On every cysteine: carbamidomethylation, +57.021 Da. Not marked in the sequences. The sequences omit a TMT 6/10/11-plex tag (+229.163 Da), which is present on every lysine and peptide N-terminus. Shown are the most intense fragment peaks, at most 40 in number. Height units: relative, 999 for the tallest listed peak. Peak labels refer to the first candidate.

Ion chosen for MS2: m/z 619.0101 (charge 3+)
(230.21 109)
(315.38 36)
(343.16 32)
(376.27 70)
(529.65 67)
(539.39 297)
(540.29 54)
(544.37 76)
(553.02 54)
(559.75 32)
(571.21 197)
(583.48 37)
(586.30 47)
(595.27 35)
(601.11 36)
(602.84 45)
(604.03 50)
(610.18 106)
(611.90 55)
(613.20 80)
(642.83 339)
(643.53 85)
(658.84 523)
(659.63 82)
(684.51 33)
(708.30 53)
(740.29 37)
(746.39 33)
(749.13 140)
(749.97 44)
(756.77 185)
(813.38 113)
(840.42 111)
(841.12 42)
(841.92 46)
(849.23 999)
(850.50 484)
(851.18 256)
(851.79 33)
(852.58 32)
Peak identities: -
Candidate: no reliable match

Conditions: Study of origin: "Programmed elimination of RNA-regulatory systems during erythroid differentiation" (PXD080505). Species in the dataset: Homo sapiens and Mus musculus. Sample conditions: material: sorted blood reticulocytes; method: TMT multiplexed, SPS-MS3 with FAIMS; fraction: BPRP fraction 05. Digestion protease: trypsin. Fragmentation = CID. The fragment scans are low resolution (about ±0.5 m/z).